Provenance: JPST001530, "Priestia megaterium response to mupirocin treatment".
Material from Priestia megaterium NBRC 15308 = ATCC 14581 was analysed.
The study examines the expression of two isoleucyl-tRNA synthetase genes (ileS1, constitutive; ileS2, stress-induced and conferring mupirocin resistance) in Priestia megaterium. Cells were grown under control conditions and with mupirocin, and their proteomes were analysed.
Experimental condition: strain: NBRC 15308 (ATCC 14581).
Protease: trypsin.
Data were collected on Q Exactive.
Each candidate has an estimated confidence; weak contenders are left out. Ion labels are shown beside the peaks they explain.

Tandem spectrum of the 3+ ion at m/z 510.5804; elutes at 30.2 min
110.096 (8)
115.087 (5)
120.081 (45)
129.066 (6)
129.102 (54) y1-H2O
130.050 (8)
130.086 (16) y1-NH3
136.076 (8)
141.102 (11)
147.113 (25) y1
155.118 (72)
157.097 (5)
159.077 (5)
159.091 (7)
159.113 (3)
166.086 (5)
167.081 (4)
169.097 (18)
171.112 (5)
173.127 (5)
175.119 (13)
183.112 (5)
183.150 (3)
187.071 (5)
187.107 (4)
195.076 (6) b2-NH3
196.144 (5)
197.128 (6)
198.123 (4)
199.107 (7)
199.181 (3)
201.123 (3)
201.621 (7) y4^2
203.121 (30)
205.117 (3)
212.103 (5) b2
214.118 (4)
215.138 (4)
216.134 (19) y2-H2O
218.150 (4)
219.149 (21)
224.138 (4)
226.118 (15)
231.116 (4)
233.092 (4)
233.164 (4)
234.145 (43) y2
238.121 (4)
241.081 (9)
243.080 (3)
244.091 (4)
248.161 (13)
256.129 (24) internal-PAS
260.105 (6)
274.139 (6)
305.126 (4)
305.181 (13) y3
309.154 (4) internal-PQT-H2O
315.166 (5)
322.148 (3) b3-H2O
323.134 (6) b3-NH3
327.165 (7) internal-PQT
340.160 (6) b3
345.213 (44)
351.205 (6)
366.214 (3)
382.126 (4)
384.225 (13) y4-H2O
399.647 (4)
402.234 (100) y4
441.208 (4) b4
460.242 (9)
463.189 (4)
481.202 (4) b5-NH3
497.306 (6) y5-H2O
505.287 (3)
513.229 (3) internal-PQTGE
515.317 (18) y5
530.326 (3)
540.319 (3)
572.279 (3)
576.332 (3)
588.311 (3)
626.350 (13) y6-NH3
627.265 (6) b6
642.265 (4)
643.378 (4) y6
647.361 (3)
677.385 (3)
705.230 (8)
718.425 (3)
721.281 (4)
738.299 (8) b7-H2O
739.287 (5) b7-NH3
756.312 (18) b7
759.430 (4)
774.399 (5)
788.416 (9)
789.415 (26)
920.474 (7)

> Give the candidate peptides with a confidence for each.
NPQTGEEMQIPASK
Assignment confidence: 0.99

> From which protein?
DNA-binding protein (C3744_15255, A0A109GF46), residues 62 to 75.

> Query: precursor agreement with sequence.
Using the theoretical m/z of 510.5803, one obtains an error of +0.1 ppm.